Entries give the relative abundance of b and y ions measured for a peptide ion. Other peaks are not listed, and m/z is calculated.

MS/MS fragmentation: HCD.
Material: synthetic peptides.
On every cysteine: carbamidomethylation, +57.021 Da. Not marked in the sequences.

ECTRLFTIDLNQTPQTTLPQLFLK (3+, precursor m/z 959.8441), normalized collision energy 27
147.113(5) [y1] / 204.136(2) [y3²⁺] / 260.197(8) [y2] / 290.081(2) [b2] / 407.265(10) [y3] / 511.260(2) [b8²⁺] / 520.349(4) [y4] / 547.229(3) [b4] /
568.774(12) [b9²⁺] / 625.316(5) [b10²⁺] / 643.379(68) [y11²⁺] / 648.408(2) [y5] / 660.313(5) [b5] / 682.337(5) [b11²⁺] / 693.903(11) [y12²⁺] / 745.461(64) [y6] /
746.367(15) [b12²⁺] / 796.891(23) [b13²⁺] / 807.382(15) [b6] / 858.545(12) [y7] / 908.429(9) [b7] / 909.446(3) [b15²⁺] / 959.592(18) [y8] / 1010.494(1) [b17²⁺] /
1021.514(25) [b8] / 1060.640(24) [y9] / 1136.541(26) [b9] / 1188.699(5) [y10] / 1249.625(18) [b10] / 1285.751(100) [y11] / 1363.667(17) [b11] / 1386.799(12) [y12] /
1491.726(8) [b12] / 1514.858(1) [y13] / 1592.774(24) [b13]

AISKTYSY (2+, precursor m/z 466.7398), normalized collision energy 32
182.081(60) [y1] / 185.128(28) [b2] / 269.113(46) [y2] / 272.160(3) [b3] / 432.177(6) [y3] / 501.303(5) [b5] / 533.224(7) [y4] / 661.319(11) [y5] /
664.366(2) [b6] / 748.351(100) [y6] / 751.398(4) [b7] / 861.435(3) [y7]

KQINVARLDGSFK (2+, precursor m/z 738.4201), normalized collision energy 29
147.113(26) [y1] / 257.161(15) [b2] / 294.181(18) [y2] / 370.245(17) [b3] / 381.213(6) [y3] / 438.235(62) [y4] / 484.288(2) [b4] / 519.806(6) [b9²⁺] /
553.262(8) [y5] / 553.801(2) [y10²⁺] / 583.356(9) [b5] / 591.833(11) [b11²⁺] / 610.343(9) [y11²⁺] / 665.367(42) [b12²⁺] / 666.346(15) [y6] / 674.373(100) [y12²⁺] /
810.494(8) [b7] / 822.447(8) [y7] / 893.484(24) [y8] / 923.578(4) [b8] / 992.552(12) [y9] / 1038.605(47) [b9] / 1095.627(4) [b10] / 1106.595(37) [y10] /
1182.659(14) [b11] / 1219.679(59) [y11] / 1329.727(13) [b12] / 1347.738(22) [y12]

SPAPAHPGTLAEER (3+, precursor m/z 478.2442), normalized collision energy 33
175.119(7) [y1] / 185.092(26) [b2] / 256.129(13) [b3] / 281.143(1) [b6²⁺] / 304.162(14) [y2] / 424.219(2) [b5] / 433.204(4) [y3] / 436.727(22) [y8²⁺] /
504.241(13) [y4] / 505.257(21) [y9²⁺] / 540.775(2) [y10²⁺] / 561.278(3) [b6] / 589.302(45) [y11²⁺] / 617.325(9) [y5] / 624.820(29) [y12²⁺] / 673.347(4) [y13²⁺] /
718.373(9) [y6] / 775.394(19) [y7] / 872.447(100) [y8] / 1009.506(3) [y9] / 1080.543(3) [y10]

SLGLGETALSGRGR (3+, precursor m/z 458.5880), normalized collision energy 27
201.123(8) [b2] / 258.145(5) [b3] / 409.236(3) [y8²⁺] / 473.757(2) [y9²⁺] / 502.268(28) [y10²⁺] / 558.810(7) [y11²⁺] / 587.320(100) [y12²⁺]

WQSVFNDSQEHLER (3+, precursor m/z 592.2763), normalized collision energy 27
175.119(4) [y1] / 304.162(5) [y2] / 315.145(19) [b2] / 402.177(2) [b3] / 417.246(3) [y3] / 449.723(5) [y7²⁺] / 507.236(3) [y8²⁺] / 554.305(6) [y4] /
564.257(12) [y9²⁺] / 637.792(37) [y10²⁺] / 683.347(5) [y5] / 687.326(14) [y11²⁺] / 730.842(100) [y12²⁺] / 794.871(11) [y13²⁺] / 811.406(3) [y6] / 898.438(5) [y7] /
1013.465(4) [y8] / 1127.508(6) [y9] / 1274.576(4) [y10]

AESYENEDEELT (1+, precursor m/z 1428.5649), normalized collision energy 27
201.087(11) [b2] / 233.150(2) [y2] / 288.119(15) [b3] / 362.192(2) [y3] / 451.182(16) [b4] / 580.225(39) [b5] / 694.268(43) [b6] / 823.310(93) [b7] /
938.337(72) [b8] / 1067.380(64) [b9] / 1141.453(5) [y9] / 1196.423(100) [b10] / 1228.485(5) [y10] / 1309.507(40) [b11]

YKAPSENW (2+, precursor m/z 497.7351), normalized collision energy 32
205.097(100) [y1] / 292.166(77) [b2] / 319.140(34) [y2] / 363.203(64) [b3] / 632.267(34) [y5] / 676.330(31) [b6] / 703.305(33) [y6] / 790.373(38) [b7] /
831.400(22) [y7]

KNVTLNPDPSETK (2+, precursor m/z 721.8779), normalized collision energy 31
147.113(6) [y1] / 243.145(7) [b2] / 248.160(19) [y2] / 342.214(12) [b3] / 377.203(3) [y3] / 443.261(5) [b4] / 464.235(4) [y4] / 556.345(13) [b5] /
561.288(100) [y5] / 648.825(1) [b12²⁺] / 670.388(13) [b6] / 676.315(3) [y6] / 773.368(38) [y7] / 882.468(38) [b8] / 887.411(23) [y8] / 1000.495(12) [y9] /
1066.553(2) [b10] / 1101.542(23) [y10] / 1195.595(7) [b11] / 1200.611(10) [y11] / 1296.643(3) [b12] / 1314.654(13) [y12]

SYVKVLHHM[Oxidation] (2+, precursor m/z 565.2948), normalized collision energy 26
166.053(100) [y1] / 251.103(83) [b2] / 303.112(39) [y2] / 350.171(15) [b3] / 390.713(11) [y6²⁺] / 440.171(21) [y3] / 440.247(43) [y7²⁺] / 482.772(38) [b8²⁺] /
521.779(9) [y8²⁺] / 553.255(30) [y4] / 577.334(16) [b5] / 652.324(40) [y5] / 690.419(12) [b6] / 780.419(49) [y6] / 827.477(45) [b7] / 879.487(28) [y7]

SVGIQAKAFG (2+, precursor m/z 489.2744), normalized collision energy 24
187.108(45) [b2] / 223.108(9) [y2] / 244.129(21) [b3] / 294.145(1) [y3] / 311.171(7) [y6²⁺] / 357.213(12) [b4] / 367.713(4) [y7²⁺] / 378.224(3) [b8²⁺] /
396.224(7) [y8²⁺] / 422.240(7) [y4] / 445.758(5) [y9²⁺] / 451.758(3) [b9²⁺] / 485.272(3) [b5] / 493.277(20) [y5] / 556.309(2) [b6] / 621.336(50) [y6] /
684.404(2) [b7] / 734.420(7) [y7] / 755.441(23) [b8] / 791.441(100) [y8] / 902.509(1) [b9]

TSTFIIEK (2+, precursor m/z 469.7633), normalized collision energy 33
147.113(57) [y1] / 189.087(53) [b2] / 276.155(62) [y2] / 290.135(2) [b3] / 375.723(2) [y6²⁺] / 389.239(100) [y3] / 437.203(2) [b4] / 502.324(78) [y4] /
649.392(75) [y5] / 750.440(79) [y6] / 837.472(41) [y7]

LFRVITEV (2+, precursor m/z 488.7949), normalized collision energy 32
118.086(67) [y1] / 247.129(6) [y2] / 258.668(2) [b4²⁺] / 261.160(5) [b2] / 315.210(2) [b5²⁺] / 348.177(5) [y3] / 365.734(4) [b6²⁺] / 417.261(31) [b3] /
430.255(3) [b7²⁺] / 516.329(34) [b4] / 629.413(61) [b5] / 716.430(18) [y6] / 730.461(53) [b6] / 859.504(100) [b7] / 863.499(18) [y7]